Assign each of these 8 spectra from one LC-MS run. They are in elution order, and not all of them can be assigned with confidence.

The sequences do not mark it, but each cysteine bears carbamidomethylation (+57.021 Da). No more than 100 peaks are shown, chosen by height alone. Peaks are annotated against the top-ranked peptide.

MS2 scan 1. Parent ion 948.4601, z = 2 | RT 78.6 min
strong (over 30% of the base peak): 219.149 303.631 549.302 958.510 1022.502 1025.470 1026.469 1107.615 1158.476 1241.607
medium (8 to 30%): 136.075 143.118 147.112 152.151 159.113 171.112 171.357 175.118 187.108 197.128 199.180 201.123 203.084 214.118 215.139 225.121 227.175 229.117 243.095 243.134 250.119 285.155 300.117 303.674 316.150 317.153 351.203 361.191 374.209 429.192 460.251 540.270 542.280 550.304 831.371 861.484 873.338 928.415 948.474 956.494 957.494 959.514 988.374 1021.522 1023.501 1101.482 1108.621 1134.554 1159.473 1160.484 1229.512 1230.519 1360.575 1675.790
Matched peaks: 147.11 = y1 | 215.14 = a2 | 225.12 = b2-H2O | 243.13 = b2 | 429.19 = b4 | 542.28 = b5 | 831.37 = y8 | 928.42 = y9 | 1025.47 = y10 | 1026.47 = y10 isotope
Ranking: {"ELADITLDPPPN[Deamidated]CSAGPK": "60%", "something unlisted": "40%"}

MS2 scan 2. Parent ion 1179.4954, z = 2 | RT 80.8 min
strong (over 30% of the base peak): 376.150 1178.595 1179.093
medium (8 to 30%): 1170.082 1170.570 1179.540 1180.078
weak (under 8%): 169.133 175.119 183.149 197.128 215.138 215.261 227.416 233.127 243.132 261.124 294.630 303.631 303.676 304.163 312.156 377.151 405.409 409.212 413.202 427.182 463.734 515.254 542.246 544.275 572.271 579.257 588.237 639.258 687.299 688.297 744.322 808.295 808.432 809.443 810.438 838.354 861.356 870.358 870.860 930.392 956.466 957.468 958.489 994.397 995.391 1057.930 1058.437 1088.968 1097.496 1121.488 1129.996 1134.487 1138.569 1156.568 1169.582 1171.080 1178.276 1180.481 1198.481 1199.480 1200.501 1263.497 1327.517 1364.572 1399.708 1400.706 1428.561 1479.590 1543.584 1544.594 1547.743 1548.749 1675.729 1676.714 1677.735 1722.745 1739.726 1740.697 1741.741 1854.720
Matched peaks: 175.12 = y1 | 215.14 = a2 | 243.13 = b2 | 304.16 = y2 | 515.25 = y4-CH4SO | 579.26 = y4 | 687.30 = y6-CH4SO | 688.30 = y6-CH4SO isotope | 744.32 = y7-CH4SO | 861.36 = y16-H2O++ | 870.36 = y16++ | 870.86 = y16++ isotope | 930.39 = y9-CH4SO | 994.40 = y9 | 1057.93 = y19++ | 1058.44 = y19++ isotope | 1198.48 = y11 | 1199.48 = y11 isotope | 1327.52 = y12 | 1364.57 = y13-CH4SO | 1428.56 = y13 | 1479.59 = y14-CH4SO | 1543.58 = y14 | 1544.59 = y14 isotope | 1739.73 = y16 | 1854.72 = y17
Ranking: {"ELPYDPVDTEGFGEGGDM[Oxidation]QER at M+1": "99%"}
Mods: oxidation on M18
Theoretical neutral mass: 2355.9801 Da
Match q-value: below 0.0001
Order taken from the database: E1-L2, P3-Y4, P6-V7, G11-F12, G13-D17, M18-Q19

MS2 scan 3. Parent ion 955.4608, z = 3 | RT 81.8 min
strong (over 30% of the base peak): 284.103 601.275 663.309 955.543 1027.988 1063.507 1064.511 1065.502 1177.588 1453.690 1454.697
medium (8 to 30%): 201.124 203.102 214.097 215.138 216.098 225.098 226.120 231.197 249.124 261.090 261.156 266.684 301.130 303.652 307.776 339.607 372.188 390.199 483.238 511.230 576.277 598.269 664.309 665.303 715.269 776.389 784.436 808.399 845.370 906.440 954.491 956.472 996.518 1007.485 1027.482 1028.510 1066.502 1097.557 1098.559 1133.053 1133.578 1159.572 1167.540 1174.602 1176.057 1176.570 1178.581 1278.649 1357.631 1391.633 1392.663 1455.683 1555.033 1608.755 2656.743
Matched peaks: 216.10 = internal-TGG | 261.09 = b2 | 483.24 = a4 | 511.23 = b4 | 598.27 = b5 | 601.28 = internal-PCTGGK | 784.44 = y6 | 808.40 = b7 | 996.52 = y8 | 1027.48 = y19++ | 1027.99 = y19++ isotope | 1097.56 = y9 | 1098.56 = y9 isotope | 1167.54 = y22-NH3++ | 1176.06 = y22++ | 1357.63 = y25-H2O++ | 1391.63 = b13-NH3 | 1453.69 = y13 | 1454.70 = y13 isotope
Ranking: {"EMLHSPLPCTGGKPSGDTPDVFISYR at M+3": "90%"}
Mods: only the fixed ones
Theoretical neutral mass: 2860.3524 Da
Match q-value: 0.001
Order taken from the database: E1-M2, L3-H4, P6-L7, P8-K13, P14-D17, P19-D20, V21-R26

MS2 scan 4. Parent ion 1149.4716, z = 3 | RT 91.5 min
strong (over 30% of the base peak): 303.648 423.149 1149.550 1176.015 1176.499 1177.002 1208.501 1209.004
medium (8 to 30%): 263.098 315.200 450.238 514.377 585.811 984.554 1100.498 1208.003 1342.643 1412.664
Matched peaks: 423.15 = b4 | 450.24 = y3 | 1208.00 = y19++ | 1208.50 = y19++ isotope | 1209.00 = y19++ 2nd isotope
Ranking: {"SGYDYSELDPEM[Oxidation]EMAYEGQYDAYRDQFR at M+2": "30%", "SGYDYSELDPEMEM[Oxidation]AYEGQYDAYRDQFR at M+2": "30%", "something unlisted": "40%"}
Too few site-determining ions to place the modification firmly.

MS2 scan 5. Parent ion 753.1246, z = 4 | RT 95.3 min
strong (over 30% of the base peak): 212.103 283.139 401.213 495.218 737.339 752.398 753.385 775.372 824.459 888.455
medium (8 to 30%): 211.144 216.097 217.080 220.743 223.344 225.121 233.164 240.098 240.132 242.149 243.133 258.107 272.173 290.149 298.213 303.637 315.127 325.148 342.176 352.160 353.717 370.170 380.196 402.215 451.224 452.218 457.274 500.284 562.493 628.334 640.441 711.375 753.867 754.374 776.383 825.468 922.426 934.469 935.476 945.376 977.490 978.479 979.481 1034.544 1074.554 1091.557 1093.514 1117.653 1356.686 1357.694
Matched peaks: 283.14 = internal-PNA | 315.13 = internal-EQG | 370.17 = internal-PNAS | 401.21 = y3 | 402.22 = y3 isotope | 495.22 = internal-PPNAD | 500.28 = y4 | 628.33 = y5 | 711.38 = y6-CH4SO | 775.37 = y6 | 824.46 = y7-CH4SO | 825.47 = y7-CH4SO isotope | 888.46 = y7 | 978.48 = y18-H2O++ | 1074.55 = y9 | 1356.69 = y12 | 1357.69 = y12 isotope
Ranking: {"VAPPNADLEQGFQEGVPNASVIM[Oxidation]QVPER at M+1": "85%", "something unlisted": "15%"}
Mods: oxidation on M23
Theoretical neutral mass: 3007.4709 Da
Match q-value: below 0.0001
Order taken from the database: V1-V16, P17-A19, S20-V21, P26-R28

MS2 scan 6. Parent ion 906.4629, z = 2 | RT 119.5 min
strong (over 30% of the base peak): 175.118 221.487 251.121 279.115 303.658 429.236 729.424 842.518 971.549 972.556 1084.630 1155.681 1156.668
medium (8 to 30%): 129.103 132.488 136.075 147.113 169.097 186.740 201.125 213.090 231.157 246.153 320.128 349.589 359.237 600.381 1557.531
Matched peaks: 175.12 = y1 | 246.15 = y2 | 251.12 = a2 | 279.12 = b2 | 320.13 = internal-TM[Oxidation]A | 359.24 = y3 | 600.38 = y5 | 729.42 = y6 | 842.52 = y7 | 971.55 = y8 | 972.56 = y8 isotope | 1084.63 = y9 | 1155.68 = y10
Ranking: {"MFETM[Oxidation]AIEIEQLLAR at M+1": "90%"}
Mods: oxidation on M5
Theoretical neutral mass: 1809.9005 Da
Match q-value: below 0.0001
Order taken from the database: M1-F2, E3-M5, Q11-L12

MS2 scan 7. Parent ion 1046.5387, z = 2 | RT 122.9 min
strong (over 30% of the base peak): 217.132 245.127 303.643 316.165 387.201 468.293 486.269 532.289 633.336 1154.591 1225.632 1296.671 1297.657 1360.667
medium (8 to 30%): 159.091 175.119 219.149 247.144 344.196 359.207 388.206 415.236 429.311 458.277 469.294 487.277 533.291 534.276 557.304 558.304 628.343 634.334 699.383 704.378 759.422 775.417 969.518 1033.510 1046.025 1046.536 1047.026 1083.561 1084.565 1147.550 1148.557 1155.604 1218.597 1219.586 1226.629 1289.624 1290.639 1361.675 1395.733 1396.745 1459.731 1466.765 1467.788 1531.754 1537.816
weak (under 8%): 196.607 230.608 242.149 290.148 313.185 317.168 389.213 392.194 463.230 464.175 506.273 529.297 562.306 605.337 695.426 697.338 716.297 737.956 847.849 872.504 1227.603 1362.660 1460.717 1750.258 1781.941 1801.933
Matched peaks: 175.12 = y1 | 219.15 = a2 | 242.15 = internal-AAV | 247.14 = b2 | 290.15 = internal-FAA | 313.19 = internal-AAVA | 316.17 = internal-PFA | 317.17 = internal-PFA isotope | 344.20 = b3 | 387.20 = internal-PFAA | 388.21 = internal-PFAA isotope | 415.24 = internal-VPFA | 468.29 = y4-CH4SO | 469.29 = y4-CH4SO isotope | 486.27 = internal-PFAAV | 487.28 = internal-PFAAV isotope | 532.29 = y4 | 533.29 = y4 isotope | 557.30 = internal-PFAAVA | 558.30 = internal-PFAAVA isotope | 562.31 = b5 | 628.34 = y5-NH3 | 633.34 = b6 | 634.33 = b6 isotope | 759.42 = y6 | 872.50 = y7 | 1046.54 = precursor++ | 1083.56 = y9-CH4SO | 1084.57 = y9-CH4SO isotope | 1147.55 = y9 | 1148.56 = y9 isotope | 1154.59 = y10-CH4SO | 1155.60 = y10-CH4SO isotope | 1218.60 = y10 | 1225.63 = y11-CH4SO | 1226.63 = y11-CH4SO isotope | 1289.62 = y11 | 1296.67 = y12-CH4SO | 1360.67 = y12 | 1361.68 = y12 isotope | 1395.73 = y13-CH4SO | 1396.75 = y13-CH4SO isotope | 1459.73 = y13 | 1537.82 = y15-CH4SO | 1781.94 = y17-CH4SO
Ranking: {"FVPFAAVAAAN[Deamidated]CINIPLM[Oxidation]R": "65%", "FVPFAAVAAANCIN[Deamidated]IPLM[Oxidation]R": "25%"}
Too few site-determining ions to place the modification firmly.

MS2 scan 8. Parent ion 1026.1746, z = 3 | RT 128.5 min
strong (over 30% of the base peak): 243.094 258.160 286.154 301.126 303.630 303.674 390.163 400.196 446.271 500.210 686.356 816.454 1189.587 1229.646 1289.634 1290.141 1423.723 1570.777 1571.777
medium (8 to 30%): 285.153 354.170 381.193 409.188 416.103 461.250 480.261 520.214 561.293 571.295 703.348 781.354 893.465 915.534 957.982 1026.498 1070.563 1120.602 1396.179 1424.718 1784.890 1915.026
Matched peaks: 258.16 = a2 | 285.15 = internal-NVA | 286.15 = b2 | 301.13 = internal-WN | 400.20 = b3 | 446.27 = y4 | 561.29 = y5 | 816.45 = y8 | 1189.59 = y22++ | 1229.65 = y12 | 1396.18 = y26++ | 1423.72 = y14 | 1424.72 = y14 isotope | 1570.78 = y15 | 1571.78 = y15 isotope
Ranking: {"VWNVAEN[Deamidated]SYVETLFGHQDAVAALDALSR": "30%", "something unlisted": "70%"}

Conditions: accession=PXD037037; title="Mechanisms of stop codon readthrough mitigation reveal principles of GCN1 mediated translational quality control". The study covers Caenorhabditis elegans and Homo sapiens. The study examines how metazoan cells clear proteins made by stop codon readthrough into the 3′UTR, involving the BAG6 chaperone complex and the ribosome collision sensor GCN1. Proteomics covers affinity pull-downs (GFP-Trap interactome and mRNA pull-down of a YFP reporter) from C. elegans and samples from human HEK293 cells. The sample was digested using trypsin. These are HCD spectra acquired on Q Exactive HF.